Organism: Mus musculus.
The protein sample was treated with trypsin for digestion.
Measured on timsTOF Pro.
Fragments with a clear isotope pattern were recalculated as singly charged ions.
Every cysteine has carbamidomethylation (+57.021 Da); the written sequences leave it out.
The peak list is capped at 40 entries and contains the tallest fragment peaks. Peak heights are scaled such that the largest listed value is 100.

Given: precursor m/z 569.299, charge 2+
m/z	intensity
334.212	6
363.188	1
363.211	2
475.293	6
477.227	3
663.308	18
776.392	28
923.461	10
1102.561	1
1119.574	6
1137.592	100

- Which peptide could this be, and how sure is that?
  K[hydroxyisobutyryl]FIWNSEK (0.90)

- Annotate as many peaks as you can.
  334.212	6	a(2)
363.188	1	y(3)
363.211	2	unknown
475.293	6	b(3)
477.227	3	y(4)
663.308	18	y(5)
776.392	28	y(6)
923.461	10	y(7)
1102.561	1	unknown
1119.574	6	unknown
1137.592	100	parent

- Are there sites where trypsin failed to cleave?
  The peptide contains none.